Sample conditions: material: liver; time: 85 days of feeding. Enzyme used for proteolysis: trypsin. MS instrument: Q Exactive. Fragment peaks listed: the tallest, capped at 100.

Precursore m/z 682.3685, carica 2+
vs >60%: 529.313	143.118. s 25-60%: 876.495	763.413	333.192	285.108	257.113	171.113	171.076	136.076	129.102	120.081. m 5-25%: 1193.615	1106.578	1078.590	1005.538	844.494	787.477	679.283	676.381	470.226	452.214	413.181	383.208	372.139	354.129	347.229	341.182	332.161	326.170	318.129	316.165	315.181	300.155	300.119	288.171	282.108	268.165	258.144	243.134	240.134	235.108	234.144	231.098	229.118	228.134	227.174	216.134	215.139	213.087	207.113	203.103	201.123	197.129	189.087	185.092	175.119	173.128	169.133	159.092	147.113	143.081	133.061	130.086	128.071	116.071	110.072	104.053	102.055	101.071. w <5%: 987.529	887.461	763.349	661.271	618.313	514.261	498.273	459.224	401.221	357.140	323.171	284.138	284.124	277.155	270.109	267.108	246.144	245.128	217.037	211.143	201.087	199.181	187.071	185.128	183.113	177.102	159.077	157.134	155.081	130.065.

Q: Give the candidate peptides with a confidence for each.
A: GISTELSFPVWK
Confidence: 0.99
Other possibilities: n/a

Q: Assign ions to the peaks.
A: 102.055 -> Imm-E; 120.081 -> Imm-F; 129.102 -> y1-H2O; 130.086 -> y1-NH3; 143.118 -> a2; 147.113 -> y1; 159.092 -> Imm-W; 169.133 -> internal-PV-CO; 171.076 -> internal-ST-H2O; 171.113 -> b2; 173.128 -> internal-IS-CO; 183.113 -> internal-IS-H2O; 189.087 -> internal-ST; 197.129 -> internal-PV; 201.123 -> internal-IS; 203.103 -> internal-TE-CO; 207.113 -> internal-SF-CO; 213.087 -> internal-TE-H2O; 215.139 -> internal-EL-CO; 231.098 -> internal-TE; 235.108 -> internal-SF; 240.134 -> b3-H2O; 243.134 -> internal-EL; 245.128 -> internal-FP; 258.144 -> b3; 300.119 -> internal-STE-H2O; 315.181 -> y2-H2O; 316.165 -> y2-NH3; 318.129 -> internal-STE; 332.161 -> internal-SFP; 333.192 -> y2; 341.182 -> b4-H2O; 383.208 -> internal-PVW; 470.226 -> b5-H2O; 529.313 -> y4; 676.381 -> y5; 763.413 -> y6; 876.495 -> y7; 987.529 -> y8-H2O; 1005.538 -> y8; 1106.578 -> y9; 1193.615 -> y10

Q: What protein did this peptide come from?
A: POTRA domain-containing protein (A0A8C4DSE8), residues 210 to 221; the same sequence is also encoded elsewhere (other genes: 2).

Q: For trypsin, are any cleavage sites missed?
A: None were missed.

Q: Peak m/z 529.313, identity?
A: What appears at m/z 529.313 is y4, namely the last 4 residues (PVWK), charge 1+.